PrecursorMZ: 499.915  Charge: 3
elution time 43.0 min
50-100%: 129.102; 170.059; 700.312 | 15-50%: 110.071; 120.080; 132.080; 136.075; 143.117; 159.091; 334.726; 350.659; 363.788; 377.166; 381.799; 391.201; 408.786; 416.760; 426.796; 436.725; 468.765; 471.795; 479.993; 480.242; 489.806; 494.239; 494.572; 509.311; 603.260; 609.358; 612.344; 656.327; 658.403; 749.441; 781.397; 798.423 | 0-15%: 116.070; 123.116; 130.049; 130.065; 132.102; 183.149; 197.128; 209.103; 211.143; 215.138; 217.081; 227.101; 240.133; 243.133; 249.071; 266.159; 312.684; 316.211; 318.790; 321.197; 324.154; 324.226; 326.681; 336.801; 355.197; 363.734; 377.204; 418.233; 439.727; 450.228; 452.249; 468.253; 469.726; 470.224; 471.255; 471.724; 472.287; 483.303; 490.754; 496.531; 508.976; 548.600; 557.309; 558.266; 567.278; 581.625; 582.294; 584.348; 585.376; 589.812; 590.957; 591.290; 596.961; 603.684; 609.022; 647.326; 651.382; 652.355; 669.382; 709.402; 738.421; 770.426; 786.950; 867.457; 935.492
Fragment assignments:
249.071 y2 +DD
377.166 y3 +K
603.260 y5 +PE
700.312 y6 +P
350.659 y6++
656.327 y12++
669.382 b6
798.423 b7 +E
647.326 y12-H2O++
652.355 b6-NH3
326.681 b6-NH3++
781.397 b7-NH3
391.201 b7-NH3++
439.727 b8-NH3++
770.426 a7
494.239 precursor-NH3+++
324.154 EPP internal
355.197 PEK internal
452.249 PPEK internal
470.224 PEKD internal
567.278 PPEKD internal
159.091 immonium W
494.572 precursor-NH3+++ isotope
Top hit: WGARVVEPPEKDD (prob. 99%)
Elemental formula: C66H100N18O22; Monoisotopic mass: 1496.7260 Da; Matched intensity: 28%; Bonds covered: 6 of 12; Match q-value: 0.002; Source protein: Proline-rich acidic protein 1 (PRAP1, Q96NZ9); Position in protein: 45-57; Taxon: Homo sapiens; Measured neutral mass: 1496.723 Da

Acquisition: Biological source: Homo sapiens. These are peptides measured without any protease digest. The peptide ions were fragmented by HCD; the mass spectrometer was LTQ Orbitrap.